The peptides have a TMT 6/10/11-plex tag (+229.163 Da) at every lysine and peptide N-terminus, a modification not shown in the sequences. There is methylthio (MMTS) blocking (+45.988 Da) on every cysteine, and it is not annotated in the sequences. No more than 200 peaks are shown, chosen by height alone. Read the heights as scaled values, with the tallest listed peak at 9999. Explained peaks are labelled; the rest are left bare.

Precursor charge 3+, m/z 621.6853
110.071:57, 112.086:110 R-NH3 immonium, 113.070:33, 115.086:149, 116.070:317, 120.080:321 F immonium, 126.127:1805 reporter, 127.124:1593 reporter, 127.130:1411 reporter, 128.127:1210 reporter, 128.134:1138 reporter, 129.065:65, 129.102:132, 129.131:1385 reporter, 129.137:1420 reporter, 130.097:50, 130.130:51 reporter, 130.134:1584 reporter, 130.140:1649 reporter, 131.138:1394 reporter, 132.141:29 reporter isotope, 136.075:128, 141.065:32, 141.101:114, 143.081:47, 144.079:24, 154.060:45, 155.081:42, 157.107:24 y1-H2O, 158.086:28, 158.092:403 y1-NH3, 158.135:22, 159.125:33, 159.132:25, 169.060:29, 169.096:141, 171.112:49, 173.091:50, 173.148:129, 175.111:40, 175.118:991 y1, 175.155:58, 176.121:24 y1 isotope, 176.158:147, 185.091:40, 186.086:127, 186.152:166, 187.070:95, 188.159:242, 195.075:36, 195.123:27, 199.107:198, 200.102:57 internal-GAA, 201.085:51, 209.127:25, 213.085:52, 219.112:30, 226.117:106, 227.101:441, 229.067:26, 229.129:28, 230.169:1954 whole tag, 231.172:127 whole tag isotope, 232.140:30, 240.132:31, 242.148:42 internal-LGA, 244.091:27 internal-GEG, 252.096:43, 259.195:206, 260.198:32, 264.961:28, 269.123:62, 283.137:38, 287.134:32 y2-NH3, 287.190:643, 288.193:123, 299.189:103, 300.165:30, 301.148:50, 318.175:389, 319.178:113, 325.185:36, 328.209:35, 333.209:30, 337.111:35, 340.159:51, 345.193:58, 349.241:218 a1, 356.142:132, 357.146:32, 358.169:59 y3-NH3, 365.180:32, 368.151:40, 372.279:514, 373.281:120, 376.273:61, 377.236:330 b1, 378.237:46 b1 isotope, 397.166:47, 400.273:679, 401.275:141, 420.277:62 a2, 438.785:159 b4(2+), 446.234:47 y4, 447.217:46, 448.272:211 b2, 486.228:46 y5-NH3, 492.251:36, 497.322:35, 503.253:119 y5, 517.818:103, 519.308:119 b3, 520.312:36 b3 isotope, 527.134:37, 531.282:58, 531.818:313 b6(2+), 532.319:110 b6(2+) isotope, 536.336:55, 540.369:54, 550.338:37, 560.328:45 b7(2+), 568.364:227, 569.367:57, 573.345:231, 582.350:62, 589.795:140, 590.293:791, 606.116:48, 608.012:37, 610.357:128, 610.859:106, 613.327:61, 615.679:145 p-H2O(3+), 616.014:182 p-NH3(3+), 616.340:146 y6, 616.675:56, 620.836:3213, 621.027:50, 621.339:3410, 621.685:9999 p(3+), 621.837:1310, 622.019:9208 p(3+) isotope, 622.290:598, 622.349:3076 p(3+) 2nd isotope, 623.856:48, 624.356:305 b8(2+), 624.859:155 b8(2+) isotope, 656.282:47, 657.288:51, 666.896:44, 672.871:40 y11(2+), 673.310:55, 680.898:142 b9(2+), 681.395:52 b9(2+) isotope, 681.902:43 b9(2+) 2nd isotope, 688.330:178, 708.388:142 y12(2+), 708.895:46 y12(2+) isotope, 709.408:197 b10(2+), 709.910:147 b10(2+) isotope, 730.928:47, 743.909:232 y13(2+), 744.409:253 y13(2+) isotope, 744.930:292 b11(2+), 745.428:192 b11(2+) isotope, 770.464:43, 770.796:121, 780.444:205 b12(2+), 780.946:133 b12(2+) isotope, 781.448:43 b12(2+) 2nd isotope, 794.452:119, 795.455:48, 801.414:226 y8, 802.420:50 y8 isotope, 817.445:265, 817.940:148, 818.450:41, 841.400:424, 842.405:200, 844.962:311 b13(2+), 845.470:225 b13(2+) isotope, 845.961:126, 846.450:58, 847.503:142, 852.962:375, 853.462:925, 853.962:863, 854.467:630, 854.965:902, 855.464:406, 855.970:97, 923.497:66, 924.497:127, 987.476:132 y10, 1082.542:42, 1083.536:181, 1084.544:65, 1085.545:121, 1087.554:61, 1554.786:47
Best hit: FAAKGEGQLGAAER - 99%
Mods: only the fixed ones; Explained intensity: 65%; Protein: Elongation factor 2 (Eef2, P05197); Organism: Rattus norvegicus; Neutral mass: 1862.034 Da; Order not fixed by the main ion series: G5-E6

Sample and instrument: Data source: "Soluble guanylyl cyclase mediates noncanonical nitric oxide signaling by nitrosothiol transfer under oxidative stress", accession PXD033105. Organisms in this study: Mus musculus and Rattus norvegicus. The digesting enzyme was trypsin. Measured on Q Exactive HF.